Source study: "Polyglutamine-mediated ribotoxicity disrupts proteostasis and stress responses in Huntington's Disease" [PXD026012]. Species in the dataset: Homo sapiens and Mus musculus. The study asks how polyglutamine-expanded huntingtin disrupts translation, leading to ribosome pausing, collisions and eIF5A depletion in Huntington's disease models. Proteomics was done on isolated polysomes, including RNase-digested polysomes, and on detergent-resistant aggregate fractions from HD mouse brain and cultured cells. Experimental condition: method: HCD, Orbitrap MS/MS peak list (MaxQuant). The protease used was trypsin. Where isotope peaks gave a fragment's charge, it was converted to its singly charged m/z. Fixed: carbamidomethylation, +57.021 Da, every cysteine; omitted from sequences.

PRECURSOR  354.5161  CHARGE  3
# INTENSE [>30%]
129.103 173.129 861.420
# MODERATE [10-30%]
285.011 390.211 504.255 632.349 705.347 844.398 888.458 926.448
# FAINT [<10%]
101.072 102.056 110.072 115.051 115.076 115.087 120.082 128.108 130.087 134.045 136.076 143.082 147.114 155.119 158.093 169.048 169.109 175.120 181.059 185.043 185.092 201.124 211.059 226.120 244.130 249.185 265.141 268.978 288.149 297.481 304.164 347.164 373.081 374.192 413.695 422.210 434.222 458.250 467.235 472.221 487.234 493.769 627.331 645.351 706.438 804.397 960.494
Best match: TVGGDKNGGTR
Reliability: 99%
Formula: C41H72N16O17
Monoisotopic mass: 1060.5261 Da
Precursor mass error: +0.3 ppm
Intensity explained: 61%
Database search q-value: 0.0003
Protein: Large ribosomal subunit protein eL6 (Rpl6, P47911)
Protein's organism: Mus musculus
Stretches of unproven order: G8-T10
Identified fragments: 175.120 -> y1; 390.211 -> y4; 504.255 -> y5; 632.349 -> y6; 374.192 -> y7++; 804.397 -> y8; 861.420 -> y9; 960.494 -> y10; 201.124 -> b2; 158.093 -> y1-NH3; 844.398 -> y9-NH3; 422.210 -> y9-H2O++; 173.129 -> a2; 115.051 -> internal-GG; 244.130 -> internal-DK